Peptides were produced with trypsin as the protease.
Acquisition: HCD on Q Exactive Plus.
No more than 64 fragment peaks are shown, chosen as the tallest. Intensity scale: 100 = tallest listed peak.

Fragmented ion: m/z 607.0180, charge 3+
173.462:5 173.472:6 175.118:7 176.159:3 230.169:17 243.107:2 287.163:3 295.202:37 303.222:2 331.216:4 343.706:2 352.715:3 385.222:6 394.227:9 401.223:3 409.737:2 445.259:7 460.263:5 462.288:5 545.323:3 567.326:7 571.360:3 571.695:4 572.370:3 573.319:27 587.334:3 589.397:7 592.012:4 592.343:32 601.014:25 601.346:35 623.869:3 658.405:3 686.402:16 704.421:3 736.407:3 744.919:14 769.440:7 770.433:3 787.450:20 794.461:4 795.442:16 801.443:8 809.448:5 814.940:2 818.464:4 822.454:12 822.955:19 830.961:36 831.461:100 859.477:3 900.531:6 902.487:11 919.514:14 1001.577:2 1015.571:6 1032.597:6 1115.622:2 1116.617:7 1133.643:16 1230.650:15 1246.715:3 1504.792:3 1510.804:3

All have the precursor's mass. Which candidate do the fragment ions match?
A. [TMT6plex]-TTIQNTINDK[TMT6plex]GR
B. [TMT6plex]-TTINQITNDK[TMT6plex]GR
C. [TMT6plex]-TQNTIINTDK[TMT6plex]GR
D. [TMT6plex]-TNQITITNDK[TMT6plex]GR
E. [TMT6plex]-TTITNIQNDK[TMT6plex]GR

D fits best.

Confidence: firm, 99%
Identified fragments: 175.118 y1; 230.169 cleaved tag; 243.107 int. NQ; 295.202 y3^2; 303.222 a1; 331.216 b1; 343.706 y4-H2O^2; 352.715 y4^2; 401.223 y5-NH3^2; 409.737 y5^2; 445.259 b2; 460.263 y6^2; 545.323 a3; 567.326 y8^2; 572.370 y3-NH3; 573.319 b3; 587.334 int. NDK[TMT6plex]; 589.397 y3; 601.014 prec-H2O^3; 601.346 prec-NH3^3; 623.869 y9^2; 658.405 a4; 686.402 b4; 704.421 y4; 736.407 y11-NH3^2; 744.919 y11^2; 769.440 b5-H2O; 787.450 b5; 794.461 b10^2; 801.443 y5-NH3; 818.464 y5; 900.531 b6; 902.487 y6-NH3; 919.514 y6; 1001.577 b7; 1015.571 y7-NH3; 1032.597 y7; 1115.622 b8; 1116.617 y8-NH3; 1133.643 y8; 1230.650 b9